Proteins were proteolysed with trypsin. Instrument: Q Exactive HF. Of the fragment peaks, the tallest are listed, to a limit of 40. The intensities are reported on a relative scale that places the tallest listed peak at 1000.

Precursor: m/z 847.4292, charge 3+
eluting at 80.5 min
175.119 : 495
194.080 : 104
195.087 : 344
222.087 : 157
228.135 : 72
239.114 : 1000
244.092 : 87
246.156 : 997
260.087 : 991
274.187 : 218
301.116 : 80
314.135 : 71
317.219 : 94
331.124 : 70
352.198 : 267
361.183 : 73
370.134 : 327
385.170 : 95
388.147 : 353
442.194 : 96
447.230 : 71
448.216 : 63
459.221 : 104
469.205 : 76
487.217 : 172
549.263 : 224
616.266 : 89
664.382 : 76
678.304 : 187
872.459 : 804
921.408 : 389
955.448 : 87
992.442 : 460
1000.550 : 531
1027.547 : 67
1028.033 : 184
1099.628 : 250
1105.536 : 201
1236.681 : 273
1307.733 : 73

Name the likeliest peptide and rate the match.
{"SGDAGVEEFLDLAHVKPNTLGNTR": "99%"}

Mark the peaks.
mz,ion
175.12,y1
447.23,y4
872.46,y8
1000.55,y9
1099.63,y10
1236.68,y11
1307.73,y12
1027.55,y18++
260.09,b3
331.12,b4
388.15,b5
487.22,b6
616.27,b7
370.13,b5-H2O
469.21,b6-H2O
459.22,a6
228.14,internal AGV
244.09,internal GDA
301.12,internal GDAG

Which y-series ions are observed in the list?
y1, y4, y8, y9, y10, y11, y12 and y18.

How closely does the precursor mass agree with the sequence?
Theory gives m/z 847.4295; the error is then -0.4 ppm.

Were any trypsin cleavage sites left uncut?
Count: 0.